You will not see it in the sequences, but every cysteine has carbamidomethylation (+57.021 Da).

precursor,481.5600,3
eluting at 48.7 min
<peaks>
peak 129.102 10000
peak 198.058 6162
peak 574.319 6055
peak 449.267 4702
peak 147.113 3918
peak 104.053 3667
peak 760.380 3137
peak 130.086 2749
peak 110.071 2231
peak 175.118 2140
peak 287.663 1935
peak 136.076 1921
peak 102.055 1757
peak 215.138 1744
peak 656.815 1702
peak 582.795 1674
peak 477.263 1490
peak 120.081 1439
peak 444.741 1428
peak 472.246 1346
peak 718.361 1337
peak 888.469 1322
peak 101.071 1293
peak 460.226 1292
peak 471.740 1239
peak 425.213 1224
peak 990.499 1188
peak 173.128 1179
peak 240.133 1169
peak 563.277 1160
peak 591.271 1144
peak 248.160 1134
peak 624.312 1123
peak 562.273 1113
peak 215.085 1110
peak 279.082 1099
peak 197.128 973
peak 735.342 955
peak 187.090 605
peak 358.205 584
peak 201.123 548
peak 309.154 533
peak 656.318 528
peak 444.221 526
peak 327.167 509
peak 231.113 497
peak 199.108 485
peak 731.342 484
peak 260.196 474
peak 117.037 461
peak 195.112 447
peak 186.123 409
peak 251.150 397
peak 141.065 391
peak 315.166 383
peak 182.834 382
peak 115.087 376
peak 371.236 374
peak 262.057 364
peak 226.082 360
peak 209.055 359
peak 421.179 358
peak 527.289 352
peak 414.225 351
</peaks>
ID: MM[Oxidation]FEKGEPTQTK
P(correct): 90%
Not ruled out: M[Oxidation]MFEKGEPTQTK (prob. 5%)
The peaks do not settle the modification site.
Elemental formula: C61H99N15O21S2
Calculated mass: 1441.6581 Da
Explained intensity: 53%
Cleavages seen: 8 of 11
Protein: LIM domain and actin-binding protein 1 (LIMA1, Q9UHB6)
Ion assignments (first sequence): 147.113: y1, 248.160: y2, 477.263: y4, 574.319: y5, 287.663: y5++, 760.380: y7, 888.469: y8, 444.741: y8++, 582.795: y10++, 656.318: y11++, 279.082: b2, 129.102: y1-H2O, 130.086: y1-NH3, 358.205: y3-H2O, 624.312: y11-CH4SO++, 215.085: b2-CH4SO, 460.226: precursor-CH4SO+++, 309.154: int. PTQ-H2O, 315.166: int. EKG, 327.167: int. PTQ, 101.071: imm. Q, 102.055: imm. E, 104.053: imm. M, 120.081: imm. F

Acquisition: The material is from Homo sapiens. Proteins were subjected to digestion with trypsin. Note that fragmentation was by HCD.